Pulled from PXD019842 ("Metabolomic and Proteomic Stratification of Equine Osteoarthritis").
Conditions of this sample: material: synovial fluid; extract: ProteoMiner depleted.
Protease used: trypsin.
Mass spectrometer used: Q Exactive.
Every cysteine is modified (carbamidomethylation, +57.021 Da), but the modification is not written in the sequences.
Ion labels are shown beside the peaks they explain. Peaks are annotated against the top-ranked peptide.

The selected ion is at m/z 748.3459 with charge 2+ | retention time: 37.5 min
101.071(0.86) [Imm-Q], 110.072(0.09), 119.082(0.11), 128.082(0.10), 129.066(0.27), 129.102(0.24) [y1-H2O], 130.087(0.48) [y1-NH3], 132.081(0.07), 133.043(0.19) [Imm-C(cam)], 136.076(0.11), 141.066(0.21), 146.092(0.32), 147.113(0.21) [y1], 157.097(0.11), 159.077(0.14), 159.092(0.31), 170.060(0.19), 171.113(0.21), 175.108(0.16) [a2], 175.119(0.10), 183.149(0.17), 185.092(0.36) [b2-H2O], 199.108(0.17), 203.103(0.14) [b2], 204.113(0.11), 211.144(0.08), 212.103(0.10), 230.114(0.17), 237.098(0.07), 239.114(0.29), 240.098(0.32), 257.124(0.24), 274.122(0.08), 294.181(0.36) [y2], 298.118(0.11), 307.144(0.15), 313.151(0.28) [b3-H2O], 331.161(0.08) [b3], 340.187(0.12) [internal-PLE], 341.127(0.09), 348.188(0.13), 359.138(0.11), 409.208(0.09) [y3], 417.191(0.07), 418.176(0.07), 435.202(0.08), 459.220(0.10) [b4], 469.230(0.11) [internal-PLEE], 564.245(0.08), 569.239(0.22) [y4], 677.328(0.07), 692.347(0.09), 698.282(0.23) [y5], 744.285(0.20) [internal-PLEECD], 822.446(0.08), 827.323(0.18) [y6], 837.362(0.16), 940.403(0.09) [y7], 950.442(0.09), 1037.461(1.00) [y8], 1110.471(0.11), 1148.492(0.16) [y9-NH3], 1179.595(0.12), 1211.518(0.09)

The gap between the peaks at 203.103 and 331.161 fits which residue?
The gap comes to 128.058. The residue that fits is glutamine (Q), residue mass 128.059.

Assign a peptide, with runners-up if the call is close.
TTQQPLEECDFK, probability 99%

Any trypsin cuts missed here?
Zero.

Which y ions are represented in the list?
y1, y2, y3, y4, y5, y6, y7 and y8.

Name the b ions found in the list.
b2, b3 and b4.

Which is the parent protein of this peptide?
Uncharacterized protein (A0A9L0TAT0), residues 141 to 152 (not unique: other genes encoding it, 5).